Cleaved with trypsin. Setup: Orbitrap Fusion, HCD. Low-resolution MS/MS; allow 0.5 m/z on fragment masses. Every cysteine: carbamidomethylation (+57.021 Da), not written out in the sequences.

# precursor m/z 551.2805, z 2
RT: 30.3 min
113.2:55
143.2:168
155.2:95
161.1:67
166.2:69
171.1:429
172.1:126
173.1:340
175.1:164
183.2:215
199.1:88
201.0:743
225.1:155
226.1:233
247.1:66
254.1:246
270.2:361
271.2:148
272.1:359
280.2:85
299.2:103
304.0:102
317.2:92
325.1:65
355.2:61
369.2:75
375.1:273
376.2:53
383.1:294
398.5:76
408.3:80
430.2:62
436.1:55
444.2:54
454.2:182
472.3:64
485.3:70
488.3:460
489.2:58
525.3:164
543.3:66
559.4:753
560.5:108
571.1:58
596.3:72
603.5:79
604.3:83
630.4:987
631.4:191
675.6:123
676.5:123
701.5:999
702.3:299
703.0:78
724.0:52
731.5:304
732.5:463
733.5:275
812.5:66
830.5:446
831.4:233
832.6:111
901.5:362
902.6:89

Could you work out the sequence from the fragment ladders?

With a charge of 2+, the precursor at m/z 551.2805 amounts to 1100.546 Da as a neutral molecule.

Series: y; read from: C-terminus; start: water plus a proton (19.018):
y1 175.1: +156.1 = R
y3 375.1: +200.0 = a gap, perhaps A + E, or L/I + S, or T + V
y4 488.3: +113.2 = L/I
y5 559.4: +71.1 = A
y6 630.4: +71.0 = A
y7 701.5: +71.1 = A
y8 830.5: +129.0 = E
y9 901.5: +71.0 = A
The gap from the last y ion to the whole peptide (MH+) is 200.1, which corresponds to a gap, perhaps A + E, or L/I + S, or T + V

b series from the N-terminal end, starting value H+ (1.007):
b2 201.0: +200.0 = a gap, perhaps A + E, or L/I + S, or T + V
b3 272.1: +71.1 = A
b5 472.3: +200.2 = a gap, perhaps A + E, or L/I + S, or T + V
b6 543.3: +71.0 = A

What the steps support is <gap 200.0>AEAAAL<gap 200.0>R; they leave the rest open. L stands for leucine or isoleucine, which have the same mass.

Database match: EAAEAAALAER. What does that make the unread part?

EA accounts for the 200.0 gap (calc. 200.080).
AE accounts for the 200.0 gap (calc. 200.080).
Peptide mass: 1100.546 Da (calculated).

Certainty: 99%
Peak assignments: a2 = 173.1, y1 = 175.1, b2-H2O = 183.2, b2 = 201.0, b3-H2O = 254.1, b3 = 272.1, y5^2 = 280.2, y3 = 375.1, y3+i = 376.2, b4-H2O = 383.1, a5 = 444.2, b5-H2O = 454.2, b5 = 472.3, y4 = 488.3, y4+i = 489.2, b6-H2O = 525.3, b6 = 543.3, y5 = 559.4, y5+i = 560.5, b7-H2O = 596.3, y6 = 630.4, y6+i = 631.4, y7 = 701.5, y7+i = 702.3, y8-H2O = 812.5, y8 = 830.5, y8+i = 831.4, y9 = 901.5, y9+i = 902.6